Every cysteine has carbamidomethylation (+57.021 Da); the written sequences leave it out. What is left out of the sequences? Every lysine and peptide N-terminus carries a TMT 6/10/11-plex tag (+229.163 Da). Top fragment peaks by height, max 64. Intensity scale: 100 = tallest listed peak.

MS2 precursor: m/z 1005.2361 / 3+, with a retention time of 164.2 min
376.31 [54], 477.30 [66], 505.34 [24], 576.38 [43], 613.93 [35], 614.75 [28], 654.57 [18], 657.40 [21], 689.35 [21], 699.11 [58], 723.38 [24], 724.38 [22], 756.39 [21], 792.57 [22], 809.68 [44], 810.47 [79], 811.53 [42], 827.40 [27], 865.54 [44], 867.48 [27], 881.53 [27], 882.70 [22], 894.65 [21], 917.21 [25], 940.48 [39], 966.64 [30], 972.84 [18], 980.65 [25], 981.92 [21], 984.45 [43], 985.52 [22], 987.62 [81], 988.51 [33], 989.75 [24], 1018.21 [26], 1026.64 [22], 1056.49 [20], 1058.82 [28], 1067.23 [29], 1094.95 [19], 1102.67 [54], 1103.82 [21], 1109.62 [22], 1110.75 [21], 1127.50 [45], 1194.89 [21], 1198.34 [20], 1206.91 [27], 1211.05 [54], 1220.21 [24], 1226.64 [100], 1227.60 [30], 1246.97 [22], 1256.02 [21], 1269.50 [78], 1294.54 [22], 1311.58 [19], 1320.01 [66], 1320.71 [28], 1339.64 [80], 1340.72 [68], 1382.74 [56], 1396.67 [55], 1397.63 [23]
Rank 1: ADGLGAGDVAAVLGPLGLQEVASFVTK [firm, 99%]
Modified residues: only the fixed ones
Precursor error: -1.2 ppm
Bond coverage: 13 of 26
Protein match: Thiamine-triphosphatase (THTPA, Q9BU02)
Assigned peaks:
376.31,y1+
477.30,y2+
576.38,y3+
699.11,b14++
723.38,y4+
809.68,y13++
810.47,y5+
811.53,y5+ isotope
881.53,y6+
894.65,y15++
980.65,y7+
1056.49,b10+
1067.23,b21++
1102.67,b22++
1109.62,y8+
1127.50,b11+
1226.64,b12+
1227.60,b12+ isotope
1269.50,b25++
1320.01,b26++
1339.64,b13+
1340.72,b13+ isotope
1396.67,b14+
1397.63,b14+ isotope

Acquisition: Sampled organism(s): Homo sapiens. The sample: fraction: 2. The peptides result from digestion with trypsin. Fragment spectra were generated by CID and measured on Orbitrap Fusion Lumos. The fragment scans are low resolution (about ±0.5 m/z).